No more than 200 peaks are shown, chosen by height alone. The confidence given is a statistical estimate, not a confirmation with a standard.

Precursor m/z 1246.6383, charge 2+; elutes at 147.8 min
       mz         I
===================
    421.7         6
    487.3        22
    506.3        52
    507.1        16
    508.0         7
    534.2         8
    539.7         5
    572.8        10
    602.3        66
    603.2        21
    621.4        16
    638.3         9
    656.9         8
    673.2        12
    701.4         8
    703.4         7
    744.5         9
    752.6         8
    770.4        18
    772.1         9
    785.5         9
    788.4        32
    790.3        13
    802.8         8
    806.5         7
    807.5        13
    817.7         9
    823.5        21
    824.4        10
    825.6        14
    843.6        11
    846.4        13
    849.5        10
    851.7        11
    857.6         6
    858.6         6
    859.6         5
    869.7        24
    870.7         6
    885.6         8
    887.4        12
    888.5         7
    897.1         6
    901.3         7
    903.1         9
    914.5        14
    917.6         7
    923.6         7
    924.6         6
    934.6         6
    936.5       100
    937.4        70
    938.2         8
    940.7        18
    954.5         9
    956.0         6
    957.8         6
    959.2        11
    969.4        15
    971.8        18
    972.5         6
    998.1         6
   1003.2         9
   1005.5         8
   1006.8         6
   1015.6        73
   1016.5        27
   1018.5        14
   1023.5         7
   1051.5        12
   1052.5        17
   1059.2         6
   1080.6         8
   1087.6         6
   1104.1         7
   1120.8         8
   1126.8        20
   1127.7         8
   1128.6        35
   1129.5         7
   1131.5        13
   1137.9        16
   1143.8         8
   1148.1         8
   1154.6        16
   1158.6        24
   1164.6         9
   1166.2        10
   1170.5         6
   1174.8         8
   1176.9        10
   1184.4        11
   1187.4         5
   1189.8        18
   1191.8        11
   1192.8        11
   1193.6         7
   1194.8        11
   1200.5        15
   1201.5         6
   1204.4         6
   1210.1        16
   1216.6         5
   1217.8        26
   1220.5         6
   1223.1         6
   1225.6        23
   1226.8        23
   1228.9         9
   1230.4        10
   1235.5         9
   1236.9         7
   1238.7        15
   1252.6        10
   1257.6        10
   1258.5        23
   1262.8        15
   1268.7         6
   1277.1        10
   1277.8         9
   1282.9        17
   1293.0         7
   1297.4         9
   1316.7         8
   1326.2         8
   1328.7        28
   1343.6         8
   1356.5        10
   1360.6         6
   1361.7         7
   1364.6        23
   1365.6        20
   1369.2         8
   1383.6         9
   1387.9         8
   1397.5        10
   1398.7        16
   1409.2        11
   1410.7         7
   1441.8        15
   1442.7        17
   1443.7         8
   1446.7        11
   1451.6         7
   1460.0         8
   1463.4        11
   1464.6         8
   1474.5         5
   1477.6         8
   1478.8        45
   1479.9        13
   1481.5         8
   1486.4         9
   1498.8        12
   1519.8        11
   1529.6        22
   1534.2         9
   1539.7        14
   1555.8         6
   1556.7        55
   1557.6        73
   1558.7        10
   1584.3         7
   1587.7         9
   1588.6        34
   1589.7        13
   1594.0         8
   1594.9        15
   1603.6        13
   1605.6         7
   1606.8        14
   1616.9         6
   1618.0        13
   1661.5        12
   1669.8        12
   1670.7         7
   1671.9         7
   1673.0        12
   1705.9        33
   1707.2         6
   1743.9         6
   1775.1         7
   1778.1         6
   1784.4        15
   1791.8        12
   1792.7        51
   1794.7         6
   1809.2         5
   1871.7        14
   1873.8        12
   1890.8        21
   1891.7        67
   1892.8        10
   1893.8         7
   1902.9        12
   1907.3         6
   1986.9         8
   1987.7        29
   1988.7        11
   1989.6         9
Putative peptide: (+229.16)-QEDVSVQLEALDIMADMLSR
Assignment confidence: confident
PTMs: a TMT 6/10/11-plex tag on the N-terminus | Molecular formula: C102[13C]4H179N26[15N]O37S2 | Error: +4.8 ppm | Matched intensity: 29% | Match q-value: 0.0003 | Protein's organism: Mus musculus | Neutral mass: 2491.262 Da
Assignments: 936.5: y8, 1015.6: b7, 937.4: y8 iso1, 602.3: b3, 1556.7: b12, 506.3: y4, 1128.6: b8, 788.4: b5, 1328.7: b10, 1016.5: b7 iso1, 1364.6: y12, 487.3: b2, 1890.8: y17, 1365.6: y12 iso1, 770.4: b5-H2O, 621.4: y5, 507.1: y4 iso1, 1441.8: b11, 1539.7: b12-NH3, 1791.8: y16, 1051.5: y9, 887.4: b6, 1257.6: b9, 1235.5: y11, 1587.7: y14-H2O, 1164.6: y10, 701.4: b4, 1986.9: b16, 1129.5: b8 iso1, 888.5: b6 iso1

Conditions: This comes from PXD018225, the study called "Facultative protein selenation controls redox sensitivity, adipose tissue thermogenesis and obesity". Sample species: Mus musculus. Digestion: trypsin. Instrument: LTQ Orbitrap Velos, CID. Fragments were measured at unit resolution, so match them within 0.5 m/z.